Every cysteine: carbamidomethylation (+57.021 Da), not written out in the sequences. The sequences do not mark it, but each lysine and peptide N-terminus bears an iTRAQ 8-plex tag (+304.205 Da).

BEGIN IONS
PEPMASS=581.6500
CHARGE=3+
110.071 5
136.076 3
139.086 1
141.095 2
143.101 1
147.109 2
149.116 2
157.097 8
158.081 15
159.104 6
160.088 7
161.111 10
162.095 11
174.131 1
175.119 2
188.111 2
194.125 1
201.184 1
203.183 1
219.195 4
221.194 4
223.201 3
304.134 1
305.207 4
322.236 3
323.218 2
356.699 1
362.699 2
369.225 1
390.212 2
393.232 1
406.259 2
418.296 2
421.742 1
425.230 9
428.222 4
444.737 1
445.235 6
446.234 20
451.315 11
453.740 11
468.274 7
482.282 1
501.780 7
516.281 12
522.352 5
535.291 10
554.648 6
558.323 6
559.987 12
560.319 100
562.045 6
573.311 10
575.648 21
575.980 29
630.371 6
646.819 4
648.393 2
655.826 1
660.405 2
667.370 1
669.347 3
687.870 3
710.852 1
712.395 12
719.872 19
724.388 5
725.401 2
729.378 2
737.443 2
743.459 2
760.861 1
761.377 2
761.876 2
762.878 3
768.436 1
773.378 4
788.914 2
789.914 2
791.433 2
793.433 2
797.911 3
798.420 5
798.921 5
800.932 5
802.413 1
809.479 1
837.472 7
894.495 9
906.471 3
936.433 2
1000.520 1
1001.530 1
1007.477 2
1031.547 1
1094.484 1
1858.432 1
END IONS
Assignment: TNFGIGHNM[+15.9949]K (confidence 0.99)
PTMs: oxidation on M9; Bonds covered: 7 of 9; Source protein: Photosystem I P700 chlorophyll a apoprotein A2 (psaB, A0T0M7); Taxon: Phaeodactylum tricornutum; Measured neutral mass: 1741.928 Da
Fragment matches:
110.071  Imm-H
356.699  y3++
393.232  y4-CH4SO++
406.259  b1
421.742  y5-CH4SO++
425.230  y4++
451.315  y1
453.740  y5++
516.281  b7++
560.319  parent-CH4SO+++
575.648  parent-H2O+++
575.980  parent-NH3+++
646.819  b9++
648.393  y3-CH4SO
667.370  b3
669.347  y9++
712.395  y3
724.388  b4
809.479  a5
837.472  b5
894.495  b6
906.471  y5
1031.547  b7

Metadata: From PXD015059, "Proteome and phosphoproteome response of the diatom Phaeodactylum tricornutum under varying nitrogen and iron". Organism(s): Phaeodactylum tricornutum. The sample: material: cells. Proteolysis was carried out with trypsin. Recorded on LTQ Orbitrap Velos.